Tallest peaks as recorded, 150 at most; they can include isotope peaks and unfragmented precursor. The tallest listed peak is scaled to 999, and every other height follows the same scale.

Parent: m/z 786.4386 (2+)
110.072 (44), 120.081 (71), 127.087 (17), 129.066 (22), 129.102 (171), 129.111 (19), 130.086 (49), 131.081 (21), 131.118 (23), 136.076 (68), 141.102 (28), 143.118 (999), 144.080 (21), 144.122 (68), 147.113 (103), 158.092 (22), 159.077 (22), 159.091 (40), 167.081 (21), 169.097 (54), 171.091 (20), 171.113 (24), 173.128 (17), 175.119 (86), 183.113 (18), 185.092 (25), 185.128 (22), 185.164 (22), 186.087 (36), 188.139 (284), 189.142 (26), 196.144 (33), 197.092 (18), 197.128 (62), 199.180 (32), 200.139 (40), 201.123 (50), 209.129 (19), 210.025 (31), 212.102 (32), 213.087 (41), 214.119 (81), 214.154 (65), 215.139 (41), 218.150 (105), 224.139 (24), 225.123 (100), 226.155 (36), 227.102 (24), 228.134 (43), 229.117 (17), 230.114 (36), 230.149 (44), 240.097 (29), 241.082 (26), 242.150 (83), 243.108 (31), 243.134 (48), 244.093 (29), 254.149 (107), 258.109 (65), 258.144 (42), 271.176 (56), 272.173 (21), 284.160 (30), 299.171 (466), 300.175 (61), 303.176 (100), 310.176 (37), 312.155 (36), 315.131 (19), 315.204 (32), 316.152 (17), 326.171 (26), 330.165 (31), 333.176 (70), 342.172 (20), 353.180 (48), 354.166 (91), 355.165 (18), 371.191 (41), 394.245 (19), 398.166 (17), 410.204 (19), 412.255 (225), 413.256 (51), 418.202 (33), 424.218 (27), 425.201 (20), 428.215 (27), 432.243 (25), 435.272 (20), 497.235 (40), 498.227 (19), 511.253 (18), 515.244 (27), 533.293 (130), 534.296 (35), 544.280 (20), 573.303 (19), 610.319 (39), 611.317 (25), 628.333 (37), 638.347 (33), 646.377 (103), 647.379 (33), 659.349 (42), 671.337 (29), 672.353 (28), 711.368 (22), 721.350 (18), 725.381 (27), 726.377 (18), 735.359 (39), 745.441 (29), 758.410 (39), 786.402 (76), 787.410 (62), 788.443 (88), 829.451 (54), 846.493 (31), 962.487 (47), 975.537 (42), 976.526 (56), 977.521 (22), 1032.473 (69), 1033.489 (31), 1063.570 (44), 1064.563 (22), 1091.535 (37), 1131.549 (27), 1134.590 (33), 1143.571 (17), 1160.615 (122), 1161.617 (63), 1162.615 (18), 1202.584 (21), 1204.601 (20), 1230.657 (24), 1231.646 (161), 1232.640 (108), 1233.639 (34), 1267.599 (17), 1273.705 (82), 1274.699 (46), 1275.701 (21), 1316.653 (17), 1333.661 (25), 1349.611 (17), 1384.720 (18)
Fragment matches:
y1+ +K: 147.113
y2+ +A: 218.150
y3+ +D: 333.176
y4+ +V: 432.243
y5+ +T: 533.293
y6+ +I: 646.377
y7+ +V: 745.441
y8+ +T: 846.493
y9+ +E: 975.537
y11+ +GQ: 1160.615
y12+ +I: 1273.705
b1+ +[Carbamidomethyl]-I: 171.113
b2+ +Q: 299.171
b3+ +I: 412.255
y1-H2O+: 129.102
y1-NH3+: 130.086
y2-H2O+: 200.139
y2-NH3+: 201.123
y3-NH3+: 316.152
y13-NH3+: 1384.720
b3-H2O+: 394.245
a1+: 143.118
a2+: 271.176
GQ-CO internal: 158.092
GQ internal: 186.087
IT-H2O internal: 197.128
QI-CO internal: 214.154
IT internal: 215.139
QE-CO internal: 230.114
QE-H2O internal: 240.097
QI internal: 242.150
QE internal: 258.109
ETV-H2O internal: 312.155
GQE internal: 315.131
ETV internal: 330.165
IGQE internal: 428.215
a1+ isotope: 144.122
b2+ isotope: 300.175
b3+ isotope: 413.256
y5+ isotope: 534.296
y6+ isotope: 647.379
y11+ isotope: 1161.617
y11+ 2nd isotope: 1162.615
y12+ isotope: 1274.699
y12+ 2nd isotope: 1275.701
ID: [Carbamidomethyl]-IQIGQETVITVDAK, probability 90%
Intensity explained: 49%
Cleavages seen: 12 of 13
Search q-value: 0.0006
Protein's organism: Homo sapiens
Order taken from the database: G4-Q5

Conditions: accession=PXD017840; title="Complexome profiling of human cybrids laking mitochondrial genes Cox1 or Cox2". The sample was obtained from Homo sapiens. enzyme=trypsin. The measurements used Q Exactive as the mass spectrometer and HCD for fragmentation.